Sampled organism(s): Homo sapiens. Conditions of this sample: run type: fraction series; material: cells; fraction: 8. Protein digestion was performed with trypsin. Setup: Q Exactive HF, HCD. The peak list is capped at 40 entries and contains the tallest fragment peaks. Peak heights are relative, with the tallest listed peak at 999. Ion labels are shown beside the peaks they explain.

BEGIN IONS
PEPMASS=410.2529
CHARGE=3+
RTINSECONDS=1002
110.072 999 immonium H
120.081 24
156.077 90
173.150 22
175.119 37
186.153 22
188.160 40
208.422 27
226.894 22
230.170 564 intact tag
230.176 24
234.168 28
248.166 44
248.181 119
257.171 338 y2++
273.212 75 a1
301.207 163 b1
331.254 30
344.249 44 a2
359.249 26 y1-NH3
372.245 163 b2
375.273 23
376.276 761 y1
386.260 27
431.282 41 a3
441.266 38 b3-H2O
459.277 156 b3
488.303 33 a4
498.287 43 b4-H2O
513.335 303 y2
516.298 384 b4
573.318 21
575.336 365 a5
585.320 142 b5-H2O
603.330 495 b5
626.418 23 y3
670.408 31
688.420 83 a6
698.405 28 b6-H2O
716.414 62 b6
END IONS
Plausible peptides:
1. [TMT6plex]-AASGSLHK[TMT6plex], probability 0.99
PTMs: a TMT 6/10/11-plex tag on the N-terminus and a TMT 6/10/11-plex tag on K8 | Calculated monoisotopic mass: 1227.7341 Da | Mass error: +2.2 ppm | Bonds covered: 7 of 7 | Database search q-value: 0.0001